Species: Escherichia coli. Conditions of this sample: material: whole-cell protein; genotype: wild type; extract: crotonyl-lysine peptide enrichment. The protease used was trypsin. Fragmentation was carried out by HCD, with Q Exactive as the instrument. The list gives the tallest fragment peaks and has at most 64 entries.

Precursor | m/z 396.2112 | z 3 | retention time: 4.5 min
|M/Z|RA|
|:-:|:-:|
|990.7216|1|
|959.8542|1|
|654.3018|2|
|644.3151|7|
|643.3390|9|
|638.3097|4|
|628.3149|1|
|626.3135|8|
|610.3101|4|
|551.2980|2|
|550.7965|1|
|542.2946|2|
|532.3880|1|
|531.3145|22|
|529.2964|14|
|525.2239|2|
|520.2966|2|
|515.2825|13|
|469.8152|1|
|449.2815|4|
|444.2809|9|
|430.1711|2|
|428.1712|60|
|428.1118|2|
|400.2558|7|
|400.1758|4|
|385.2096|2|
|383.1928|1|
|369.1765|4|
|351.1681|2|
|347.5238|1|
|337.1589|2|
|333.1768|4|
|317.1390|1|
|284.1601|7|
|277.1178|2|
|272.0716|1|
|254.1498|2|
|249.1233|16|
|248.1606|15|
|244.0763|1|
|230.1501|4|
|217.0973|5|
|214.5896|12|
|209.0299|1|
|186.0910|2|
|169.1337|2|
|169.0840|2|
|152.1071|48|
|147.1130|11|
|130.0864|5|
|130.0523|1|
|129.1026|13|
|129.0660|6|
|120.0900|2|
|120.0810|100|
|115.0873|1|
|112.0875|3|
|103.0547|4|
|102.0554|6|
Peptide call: EC(+57.02)RPLSK(+68.03)TK
Confidence: 90%
Formula: C50H87N15O16S
Theoretical neutral mass: 1185.6176 Da
Error: -4.9 ppm
Protein match: Small ribosomal subunit protein uS17 (rpsQ, P0AG65)
Position in protein: 63-71
Annotation:
102.0554	a1
112.0875	immonium R-NH3
129.1026	y1-H2O
130.0864	y1-NH3
147.1130	y1
214.5896	b3-H2O 2+
230.1501	y2-H2O
248.1606	y2
272.0716	b2-H2O
385.2096	SK(+68.03)T internal
428.1712	b3-H2O
444.2809	y3
449.2815	y7 2+
525.2239	b4-H2O
529.2964	y8 2+
531.3145	y4
638.3097	b5-H2O